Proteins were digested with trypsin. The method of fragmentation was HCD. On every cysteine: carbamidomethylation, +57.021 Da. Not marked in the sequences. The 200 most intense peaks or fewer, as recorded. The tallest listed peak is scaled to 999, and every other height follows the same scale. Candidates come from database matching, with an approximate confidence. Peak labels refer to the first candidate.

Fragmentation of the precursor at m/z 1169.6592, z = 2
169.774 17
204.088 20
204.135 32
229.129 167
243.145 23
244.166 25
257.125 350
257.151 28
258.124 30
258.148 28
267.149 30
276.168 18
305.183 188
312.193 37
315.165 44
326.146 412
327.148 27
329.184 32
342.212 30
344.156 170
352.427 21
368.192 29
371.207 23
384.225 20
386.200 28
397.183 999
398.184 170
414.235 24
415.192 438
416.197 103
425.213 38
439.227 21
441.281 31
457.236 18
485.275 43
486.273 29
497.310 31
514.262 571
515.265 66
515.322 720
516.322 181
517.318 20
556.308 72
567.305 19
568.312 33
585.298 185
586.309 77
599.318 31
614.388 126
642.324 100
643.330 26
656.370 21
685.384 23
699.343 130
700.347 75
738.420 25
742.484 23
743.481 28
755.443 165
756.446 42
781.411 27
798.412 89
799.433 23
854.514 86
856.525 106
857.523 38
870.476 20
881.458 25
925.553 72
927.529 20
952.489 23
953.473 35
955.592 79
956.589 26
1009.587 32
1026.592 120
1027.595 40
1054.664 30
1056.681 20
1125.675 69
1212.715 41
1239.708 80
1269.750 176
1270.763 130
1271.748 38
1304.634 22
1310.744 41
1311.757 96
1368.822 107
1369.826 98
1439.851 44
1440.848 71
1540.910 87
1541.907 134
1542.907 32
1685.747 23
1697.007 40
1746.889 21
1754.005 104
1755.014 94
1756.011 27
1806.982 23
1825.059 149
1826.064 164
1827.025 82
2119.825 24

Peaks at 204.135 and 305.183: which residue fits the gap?
The residue mass of threonine (T) is 101.048, which matches the gap of 101.048.

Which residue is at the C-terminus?
It is lysine (K).

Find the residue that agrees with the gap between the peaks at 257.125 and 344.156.
The gap amounts to 87.031; the matching residue is serine (S) at residue mass 87.032.

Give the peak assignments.
204.135 y2 +GK | 305.183 y3 +T | 515.322 y5 +PL | 614.388 y6 +V | 742.484 y7 +K | 856.525 y8 +N | 955.592 y9 +V | 1054.664 y10 +V | 1269.750 y13 +GSA | 1368.822 y14 +V | 1439.851 y15 +A | 1540.910 y16 +T | 1697.007 y18 +GV | 1754.005 y19 +G | 1825.059 y20 +A | 257.125 b3 +[Carbamyl]-GGV | 344.156 b4 +S | 415.192 b5 +A | 514.262 b6 +V | 585.298 b7 +A | 642.324 b8 +G | 699.343 b9 +G | 798.412 b10 +V | 497.310 y5-H2O | 326.146 b4-H2O | 397.183 b5-H2O | 881.458 b11-H2O | 952.489 b12-H2O | 1806.982 b21-NH3 | 229.129 a3 | 243.145 int NK | 312.193 int PLT | 315.165 int GVSA | 329.184 int SAVA | 342.212 int VNK | 384.225 int AVVN | 441.281 int VVNK | 327.148 b4-H2O M+1 | 398.184 b5-H2O M+1 | 416.197 b5 M+1 | 515.265 b6 M+1 | 516.322 y5 M+1 | 643.330 b8 M+1 | 700.347 b9 M+1 | 857.523 y8 M+1 | 956.589 y9 M+1 | 1270.763 y13 M+1 | 1369.826 y14 M+1 | 1440.848 y15 M+1 | 1541.907 y16 M+1 | 1542.907 y16 M+2 | 1755.014 y19 M+1 | 1756.011 y19 M+2 | 1826.064 y20 M+1

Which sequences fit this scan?
1) [Carbamyl]-GGVSAVAGGVTAVGSAVVNKVPLTGK (confidence 0.99)

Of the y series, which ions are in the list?
y2, y3, y5, y6, y7, y8, y9, y10, y13, y14, y15, y16, y18, y19 and y20.